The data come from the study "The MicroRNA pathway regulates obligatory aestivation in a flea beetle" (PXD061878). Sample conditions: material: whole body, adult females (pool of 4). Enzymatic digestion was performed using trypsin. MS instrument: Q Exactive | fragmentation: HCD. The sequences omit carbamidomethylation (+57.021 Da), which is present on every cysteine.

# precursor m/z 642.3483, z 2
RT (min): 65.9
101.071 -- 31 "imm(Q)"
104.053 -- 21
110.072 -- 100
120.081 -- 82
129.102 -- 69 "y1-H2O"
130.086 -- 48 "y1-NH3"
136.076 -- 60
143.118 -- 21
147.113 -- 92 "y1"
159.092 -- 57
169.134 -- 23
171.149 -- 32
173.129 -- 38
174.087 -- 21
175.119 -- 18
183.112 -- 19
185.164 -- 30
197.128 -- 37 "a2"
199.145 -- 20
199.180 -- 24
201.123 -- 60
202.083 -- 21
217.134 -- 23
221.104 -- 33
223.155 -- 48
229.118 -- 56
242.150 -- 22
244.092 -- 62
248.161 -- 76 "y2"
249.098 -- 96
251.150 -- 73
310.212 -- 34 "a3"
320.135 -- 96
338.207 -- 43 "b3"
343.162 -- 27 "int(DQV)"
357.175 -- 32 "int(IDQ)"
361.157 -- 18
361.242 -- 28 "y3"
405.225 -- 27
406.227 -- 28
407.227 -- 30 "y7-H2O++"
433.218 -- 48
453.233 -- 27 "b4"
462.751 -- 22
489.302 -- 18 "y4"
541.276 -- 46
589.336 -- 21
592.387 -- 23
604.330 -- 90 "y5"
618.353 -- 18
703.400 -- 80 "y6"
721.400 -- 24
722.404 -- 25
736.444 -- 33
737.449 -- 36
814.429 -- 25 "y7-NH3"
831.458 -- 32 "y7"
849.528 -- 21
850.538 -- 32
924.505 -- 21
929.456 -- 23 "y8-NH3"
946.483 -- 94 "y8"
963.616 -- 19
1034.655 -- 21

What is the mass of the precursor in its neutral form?
It comes to 1282.682 Da, via (m/z − 1.00728) × 2.

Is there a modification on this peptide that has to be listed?
Yes: cyclisation to pyroglutamate on the N-terminus.

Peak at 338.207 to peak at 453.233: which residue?
Here the gap is 115.026, a match for aspartate (D) with its residue mass of 115.027.

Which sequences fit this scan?
#1 (pyro)-QLIDQVDQITK [high, 99%]

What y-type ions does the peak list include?
y1, y2, y3, y4, y5, y6, y7 and y8.

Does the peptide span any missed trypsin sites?
The peptide contains none.